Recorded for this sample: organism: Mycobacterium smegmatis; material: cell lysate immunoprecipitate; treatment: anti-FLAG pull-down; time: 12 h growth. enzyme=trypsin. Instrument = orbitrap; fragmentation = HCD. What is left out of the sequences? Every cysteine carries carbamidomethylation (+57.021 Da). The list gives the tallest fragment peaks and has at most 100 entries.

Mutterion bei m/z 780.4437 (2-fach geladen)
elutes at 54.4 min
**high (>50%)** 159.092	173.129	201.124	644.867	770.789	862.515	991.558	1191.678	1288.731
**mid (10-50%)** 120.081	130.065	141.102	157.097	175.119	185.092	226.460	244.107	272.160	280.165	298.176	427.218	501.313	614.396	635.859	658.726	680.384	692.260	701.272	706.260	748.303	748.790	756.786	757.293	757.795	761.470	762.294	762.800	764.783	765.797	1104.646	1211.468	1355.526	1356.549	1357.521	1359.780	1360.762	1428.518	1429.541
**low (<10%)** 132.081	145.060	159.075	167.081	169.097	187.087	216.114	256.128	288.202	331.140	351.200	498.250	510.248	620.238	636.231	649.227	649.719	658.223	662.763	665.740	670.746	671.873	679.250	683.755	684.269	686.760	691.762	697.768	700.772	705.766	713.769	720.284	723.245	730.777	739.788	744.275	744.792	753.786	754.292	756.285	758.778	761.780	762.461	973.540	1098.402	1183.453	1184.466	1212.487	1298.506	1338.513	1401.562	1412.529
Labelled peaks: 175.119 y1 +R, 288.202 y2 +I, 501.313 y4 +NV, 614.396 y5 +L, 761.470 y6 +F, 862.515 y7 +T, 991.558 y8 +E, 1104.646 y9 +L, 1191.678 y10 +S, 1288.731 y11 +P, 644.867 y11++, 1359.780 y12 +A, 680.384 y12++, 201.124 b2 +TV, 272.160 b3 +A, 973.540 y8-H2O, 635.859 y11-H2O++, 671.873 y12-NH3++, 351.200 b4-H2O, 173.129 a2, 141.102 internal AP-CO, 157.097 internal PS-CO, 167.081 internal PS-H2O, 169.097 internal AP, 185.092 internal PS, 256.128 internal APS, 280.165 internal PSL-H2O, 298.176 internal PSL, 427.218 internal PSLE, 120.081 immonium F
Candidate: TVAPSLETFLNVIR (near certain, 99%)
Mods: none
Theoretical neutral mass: 1558.8719 Da
Precursor error: +0.6 ppm
Intensity explained: 52%
Neutral mass: 1558.873 Da
Order not fixed by the main ion series: T1-V2, N11-V12